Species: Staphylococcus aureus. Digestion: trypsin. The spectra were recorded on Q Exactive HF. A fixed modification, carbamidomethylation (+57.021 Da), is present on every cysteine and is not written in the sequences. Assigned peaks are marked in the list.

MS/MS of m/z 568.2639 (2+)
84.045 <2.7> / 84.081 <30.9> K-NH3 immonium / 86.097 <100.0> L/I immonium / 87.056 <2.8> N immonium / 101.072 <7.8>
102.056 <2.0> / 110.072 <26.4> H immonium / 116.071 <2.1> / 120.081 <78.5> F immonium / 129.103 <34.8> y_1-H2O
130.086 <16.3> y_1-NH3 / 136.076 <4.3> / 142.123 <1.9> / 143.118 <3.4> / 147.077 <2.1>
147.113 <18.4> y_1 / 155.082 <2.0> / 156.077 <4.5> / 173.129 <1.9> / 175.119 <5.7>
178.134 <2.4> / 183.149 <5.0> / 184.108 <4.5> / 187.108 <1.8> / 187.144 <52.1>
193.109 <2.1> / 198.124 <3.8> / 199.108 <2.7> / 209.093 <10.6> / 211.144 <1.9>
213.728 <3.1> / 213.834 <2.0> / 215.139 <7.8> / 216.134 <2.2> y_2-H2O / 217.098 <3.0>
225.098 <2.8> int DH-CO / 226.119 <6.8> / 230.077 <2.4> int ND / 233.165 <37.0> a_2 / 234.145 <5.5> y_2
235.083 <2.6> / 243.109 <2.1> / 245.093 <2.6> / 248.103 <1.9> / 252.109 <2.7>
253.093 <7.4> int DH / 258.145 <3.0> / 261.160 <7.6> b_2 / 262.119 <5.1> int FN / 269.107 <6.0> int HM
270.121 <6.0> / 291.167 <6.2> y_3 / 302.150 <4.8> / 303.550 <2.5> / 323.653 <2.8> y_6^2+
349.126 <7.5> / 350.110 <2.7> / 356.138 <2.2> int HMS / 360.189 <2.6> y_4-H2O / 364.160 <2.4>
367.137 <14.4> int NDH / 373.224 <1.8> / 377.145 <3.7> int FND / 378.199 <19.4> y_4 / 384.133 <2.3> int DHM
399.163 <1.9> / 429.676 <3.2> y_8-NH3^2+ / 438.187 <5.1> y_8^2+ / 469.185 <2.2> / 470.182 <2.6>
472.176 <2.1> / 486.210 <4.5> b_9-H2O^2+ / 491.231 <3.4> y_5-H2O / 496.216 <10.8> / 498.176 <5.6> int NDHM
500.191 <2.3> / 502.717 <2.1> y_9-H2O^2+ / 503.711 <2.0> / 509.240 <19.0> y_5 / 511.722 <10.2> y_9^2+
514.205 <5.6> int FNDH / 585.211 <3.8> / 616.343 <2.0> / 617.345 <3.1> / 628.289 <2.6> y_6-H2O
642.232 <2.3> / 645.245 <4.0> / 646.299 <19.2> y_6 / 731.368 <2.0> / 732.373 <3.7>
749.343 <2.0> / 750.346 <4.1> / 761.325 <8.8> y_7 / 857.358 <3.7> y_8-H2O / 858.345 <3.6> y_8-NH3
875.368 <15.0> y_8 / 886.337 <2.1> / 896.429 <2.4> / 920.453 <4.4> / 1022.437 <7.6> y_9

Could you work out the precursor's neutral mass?
1134.513 Da, the result of (m/z minus 1.00728) times 2.

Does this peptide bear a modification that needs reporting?
No.

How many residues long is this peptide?
Peptide length = 10 residues.

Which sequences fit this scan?
IFNDHMSGSK
Confidence: high, 99%